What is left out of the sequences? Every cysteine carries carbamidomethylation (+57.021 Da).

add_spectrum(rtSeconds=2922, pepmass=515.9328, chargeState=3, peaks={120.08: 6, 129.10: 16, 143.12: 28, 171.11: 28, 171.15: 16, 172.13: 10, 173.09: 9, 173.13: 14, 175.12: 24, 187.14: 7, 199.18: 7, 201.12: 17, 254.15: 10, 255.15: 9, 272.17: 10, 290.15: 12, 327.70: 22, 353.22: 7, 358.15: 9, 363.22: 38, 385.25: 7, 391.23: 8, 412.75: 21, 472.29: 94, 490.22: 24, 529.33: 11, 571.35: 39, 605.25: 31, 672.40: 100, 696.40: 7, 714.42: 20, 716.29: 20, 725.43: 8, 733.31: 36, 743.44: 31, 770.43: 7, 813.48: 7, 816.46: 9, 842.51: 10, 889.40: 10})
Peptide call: KTSIVQGVQDAEDR (0.99)
Modified residues: none
Chemical formula: C63H108N20O25
Theoretical neutral mass: 1544.7794 Da
Cleavages seen: 8 of 13
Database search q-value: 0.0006
Peak annotations:
ion	m/z
y(1)	175.12
y(2)	290.15
y(6)-H2O 2+	358.15
y(4)	490.22
b(5)	529.33
y(5)	605.25
b(7)-H2O	696.40
b(7)	714.42
y(6)-NH3	716.29
y(6)	733.31
b(8)	813.48
y(8)	889.40

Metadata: Sample conditions: organism: bacterioplankton community (unclassified bacteria); material: seawater, 0.2-3 µm filter fraction (free-living bacteria); setting: coastal North Sea, 1 m depth, spring phytoplankton bloom; time: sampling day 7; time of day: 9 pm (late); fraction: gel slice 20. Digest: trypsin. Spectra were recorded on Q Exactive using HCD fragmentation.